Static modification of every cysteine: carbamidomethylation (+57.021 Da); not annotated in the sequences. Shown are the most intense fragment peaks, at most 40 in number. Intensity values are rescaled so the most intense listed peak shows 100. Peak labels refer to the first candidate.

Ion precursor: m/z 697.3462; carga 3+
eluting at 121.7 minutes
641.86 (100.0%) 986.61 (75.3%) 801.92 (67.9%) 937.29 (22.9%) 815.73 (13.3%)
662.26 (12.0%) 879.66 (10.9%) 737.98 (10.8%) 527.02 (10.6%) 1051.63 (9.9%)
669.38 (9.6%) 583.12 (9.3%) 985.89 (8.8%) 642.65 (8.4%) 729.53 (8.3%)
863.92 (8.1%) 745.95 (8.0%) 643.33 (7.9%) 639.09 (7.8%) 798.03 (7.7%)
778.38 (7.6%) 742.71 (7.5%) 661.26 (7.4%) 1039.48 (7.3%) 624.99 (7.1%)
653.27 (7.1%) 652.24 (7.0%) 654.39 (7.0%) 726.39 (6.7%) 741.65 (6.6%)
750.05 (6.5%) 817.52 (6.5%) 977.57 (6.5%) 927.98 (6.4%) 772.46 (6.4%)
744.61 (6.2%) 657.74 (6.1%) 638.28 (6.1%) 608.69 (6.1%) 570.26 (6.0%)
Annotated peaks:
b15^2: 879.66
b9: 1051.63
b17^2: 985.89
y9: 1039.48
y14^2: 817.52
b5: 570.26
ID: DVELICHIASPFFVENVT
ID confidence: 0.90
Mods: only the fixed ones; Theoretical neutral mass: 2089.0190 Da; Precursor error: -1.1 ppm; Bond coverage: 5 of 17; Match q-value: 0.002; Taxon: Schizosaccharomyces pombe

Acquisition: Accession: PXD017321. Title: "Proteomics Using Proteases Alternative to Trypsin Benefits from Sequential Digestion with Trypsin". Taxonomy: Schizosaccharomyces pombe OY26. Sample conditions: strain: oy26; material: whole cell lysate; extract: in-gel digest with AspN. Proteins were proteolysed with Asp-N. Fragment spectra were generated by CID and measured on LTQ Orbitrap Elite. Low-resolution MS/MS; allow 0.5 m/z on fragment masses.